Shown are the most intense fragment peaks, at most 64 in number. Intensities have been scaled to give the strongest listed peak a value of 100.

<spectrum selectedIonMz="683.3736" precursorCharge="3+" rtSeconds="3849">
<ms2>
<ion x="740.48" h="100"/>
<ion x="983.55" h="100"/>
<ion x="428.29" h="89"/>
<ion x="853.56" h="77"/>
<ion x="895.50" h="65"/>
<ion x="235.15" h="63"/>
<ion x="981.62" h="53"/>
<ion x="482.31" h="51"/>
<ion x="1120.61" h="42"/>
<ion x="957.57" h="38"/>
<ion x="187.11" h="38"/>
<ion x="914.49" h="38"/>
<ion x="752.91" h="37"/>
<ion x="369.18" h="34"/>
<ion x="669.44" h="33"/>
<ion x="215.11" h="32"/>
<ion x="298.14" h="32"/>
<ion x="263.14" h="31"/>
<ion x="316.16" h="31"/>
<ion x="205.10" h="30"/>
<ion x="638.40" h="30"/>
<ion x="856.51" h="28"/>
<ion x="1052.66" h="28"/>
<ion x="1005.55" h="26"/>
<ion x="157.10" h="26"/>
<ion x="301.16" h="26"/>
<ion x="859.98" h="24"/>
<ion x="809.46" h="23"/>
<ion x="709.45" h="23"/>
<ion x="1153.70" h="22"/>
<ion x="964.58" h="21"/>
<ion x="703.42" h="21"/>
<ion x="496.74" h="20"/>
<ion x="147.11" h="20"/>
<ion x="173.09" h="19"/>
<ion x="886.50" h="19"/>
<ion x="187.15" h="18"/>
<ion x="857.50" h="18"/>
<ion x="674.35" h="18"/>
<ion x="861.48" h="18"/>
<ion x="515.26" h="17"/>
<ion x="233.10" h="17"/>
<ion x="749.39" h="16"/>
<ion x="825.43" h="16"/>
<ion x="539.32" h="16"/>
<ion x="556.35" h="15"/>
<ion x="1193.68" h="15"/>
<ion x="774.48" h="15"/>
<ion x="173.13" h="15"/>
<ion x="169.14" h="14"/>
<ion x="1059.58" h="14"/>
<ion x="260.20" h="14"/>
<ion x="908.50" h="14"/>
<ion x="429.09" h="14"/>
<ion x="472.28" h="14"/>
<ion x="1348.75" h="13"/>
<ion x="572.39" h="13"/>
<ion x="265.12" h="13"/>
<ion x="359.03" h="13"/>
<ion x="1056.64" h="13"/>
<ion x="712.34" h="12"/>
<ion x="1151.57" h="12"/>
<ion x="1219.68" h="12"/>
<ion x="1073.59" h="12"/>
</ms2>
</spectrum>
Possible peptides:
1. TMEGVHTVHVTFAGVPIPR - 0.90
Modified residues: none
Chemical formula: C92H146N26O25S
Calculated mass: 2047.0673 Da
Error: +15.4 ppm
Explained intensity: 15%
Protein match: Filamin-A (FLNA, P21333)
Taxon: Homo sapiens
Order taken from the database: T1-M2, E3-V8, G14-V15, P16-R19
Peak identities: 205.10: a2, 233.10: b2, 482.31: y4, 496.74: b9++, 638.40: y6, 709.45: y7, 856.51: y8, 908.50: y17++, 957.57: y9, 1056.64: y10, 1193.68: y11

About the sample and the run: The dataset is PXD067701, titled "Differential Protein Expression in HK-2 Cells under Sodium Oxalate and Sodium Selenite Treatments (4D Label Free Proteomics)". The biological source of the sample is Homo sapiens. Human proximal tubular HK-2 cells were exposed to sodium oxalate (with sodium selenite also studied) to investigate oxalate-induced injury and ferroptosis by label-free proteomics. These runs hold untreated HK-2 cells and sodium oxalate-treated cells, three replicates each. The sample: strain: HK-2; material: cells. The digest was prepared with trypsin. The peptide ions were fragmented by HCD; the mass spectrometer was Q Exactive.